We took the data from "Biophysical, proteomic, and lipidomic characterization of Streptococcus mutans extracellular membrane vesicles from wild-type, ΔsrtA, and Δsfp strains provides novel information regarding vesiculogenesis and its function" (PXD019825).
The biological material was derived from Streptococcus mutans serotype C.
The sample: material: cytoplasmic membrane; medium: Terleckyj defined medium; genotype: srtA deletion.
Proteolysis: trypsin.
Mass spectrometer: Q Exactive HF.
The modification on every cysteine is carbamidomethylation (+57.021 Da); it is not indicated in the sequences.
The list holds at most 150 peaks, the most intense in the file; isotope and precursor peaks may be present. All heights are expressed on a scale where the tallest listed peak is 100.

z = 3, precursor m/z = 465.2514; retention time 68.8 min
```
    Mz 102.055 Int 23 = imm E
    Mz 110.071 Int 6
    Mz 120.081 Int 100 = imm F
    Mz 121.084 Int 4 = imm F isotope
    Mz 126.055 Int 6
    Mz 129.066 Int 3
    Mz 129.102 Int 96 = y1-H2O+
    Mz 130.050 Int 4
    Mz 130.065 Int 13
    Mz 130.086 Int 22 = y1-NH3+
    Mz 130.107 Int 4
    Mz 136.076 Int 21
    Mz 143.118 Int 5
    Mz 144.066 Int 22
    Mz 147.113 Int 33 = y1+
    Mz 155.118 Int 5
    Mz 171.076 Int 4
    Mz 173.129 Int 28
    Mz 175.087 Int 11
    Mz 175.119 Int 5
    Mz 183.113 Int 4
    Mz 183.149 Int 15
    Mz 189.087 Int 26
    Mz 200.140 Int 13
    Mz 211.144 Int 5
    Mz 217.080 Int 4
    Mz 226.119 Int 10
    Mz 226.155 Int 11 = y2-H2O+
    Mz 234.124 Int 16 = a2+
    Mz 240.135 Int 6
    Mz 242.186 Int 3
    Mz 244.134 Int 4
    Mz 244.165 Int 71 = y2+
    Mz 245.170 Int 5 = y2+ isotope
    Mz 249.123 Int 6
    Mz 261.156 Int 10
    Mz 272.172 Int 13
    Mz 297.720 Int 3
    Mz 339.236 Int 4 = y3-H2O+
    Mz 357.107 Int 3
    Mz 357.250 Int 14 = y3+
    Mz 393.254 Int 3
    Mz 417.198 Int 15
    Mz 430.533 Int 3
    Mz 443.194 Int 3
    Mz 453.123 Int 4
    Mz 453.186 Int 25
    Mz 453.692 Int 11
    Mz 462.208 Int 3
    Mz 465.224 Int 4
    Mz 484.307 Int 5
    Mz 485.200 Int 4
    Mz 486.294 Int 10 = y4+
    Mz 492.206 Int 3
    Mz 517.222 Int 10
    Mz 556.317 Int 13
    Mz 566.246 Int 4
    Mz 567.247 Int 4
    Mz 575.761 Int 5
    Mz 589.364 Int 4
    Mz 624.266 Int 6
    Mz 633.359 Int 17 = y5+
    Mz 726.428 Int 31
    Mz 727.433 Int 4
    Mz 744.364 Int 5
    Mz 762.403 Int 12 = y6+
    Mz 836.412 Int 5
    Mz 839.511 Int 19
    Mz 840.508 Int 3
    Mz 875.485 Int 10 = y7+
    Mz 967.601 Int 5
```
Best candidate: NFEKIEFELPK - 99%
Mods: none
Monoisotopic mass: 1392.7289 Da
Share of listed intensity explained: 49%
Cleavages seen: 7 of 10
Protein match: Gramicidin S synthetase (SMU_1341c, Q8DTJ6)
Location: 354-364
Protein's organism: Streptococcus mutans
Precursor neutral mass: 1392.732 Da